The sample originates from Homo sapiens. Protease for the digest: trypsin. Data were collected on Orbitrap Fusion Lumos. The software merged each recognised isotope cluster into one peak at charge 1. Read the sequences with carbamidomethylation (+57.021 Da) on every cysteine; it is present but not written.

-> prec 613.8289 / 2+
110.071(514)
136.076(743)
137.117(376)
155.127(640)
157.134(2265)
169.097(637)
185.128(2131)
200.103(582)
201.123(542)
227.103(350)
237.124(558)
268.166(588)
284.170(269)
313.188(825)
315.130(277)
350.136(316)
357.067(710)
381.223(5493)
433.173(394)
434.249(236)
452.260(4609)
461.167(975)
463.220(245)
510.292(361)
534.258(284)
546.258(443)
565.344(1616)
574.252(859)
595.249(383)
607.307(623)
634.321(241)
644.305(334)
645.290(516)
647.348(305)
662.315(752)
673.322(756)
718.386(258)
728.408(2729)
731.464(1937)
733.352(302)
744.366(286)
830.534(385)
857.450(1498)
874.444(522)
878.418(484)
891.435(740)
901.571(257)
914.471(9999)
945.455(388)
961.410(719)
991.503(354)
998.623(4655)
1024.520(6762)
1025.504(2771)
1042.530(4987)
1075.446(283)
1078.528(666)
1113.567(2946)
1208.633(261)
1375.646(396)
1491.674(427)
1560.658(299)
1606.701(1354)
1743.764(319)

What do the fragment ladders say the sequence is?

With a charge of 2+, the precursor at m/z 613.8289 amounts to 1225.643 Da as a neutral molecule.

The y-ion series, read from the C-terminus, with a start of 19.018 (water plus a proton):
y1 155.127: +136.109 = K(+8.01)
y2 284.170: +129.043 = E
y3 381.223: +97.053 = P
y4 452.260: +71.037 = A
y5 565.344: +113.084 = L/I
y6 728.408: +163.064 = Y
y7 857.450: +129.042 = E
y8 914.471: +57.021 = G
y9 1042.530: +128.059 = Q
y10 1113.567: +71.037 = A
Gap between the last y ion and the whole peptide (MH+): 113.08 = L/I

b series read N-terminus first; origin at a proton (1.007):
b2 185.128: +184.121 = possibly A + L/I (order not shown)
b3 313.188: +128.060 = Q
b(n) 662.315: +349.127 = possibly W + Y (order not shown)

This spectrum was matched to LAQGEYIAPEK[Label:13C(6)15N(2)], which has a computed mass of 1225.643 Da. The steps do not tell L from I, so the letters chosen there are not shown by the ladders.

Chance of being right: 0.99
Ion assignments: y1 155.13; y2 284.17; y3 381.22; y4 452.26; y5 565.34; y6 728.41; y7 857.45; y8 914.47; y9 1042.53; y10 1113.57; b2 185.13; b3 313.19; b6 662.32; y1-H2O 137.12; y4-H2O 434.25; y9-H2O 1024.52; y9-NH3 1025.50; b6-H2O 644.31; b6-NH3 645.29; a2 157.13; a6 634.32; int AP 169.10; int AQ 200.10; int PE 227.10; int QGE 315.13; int GEY 350.14; int GEYI 463.22; imm. Y 136.08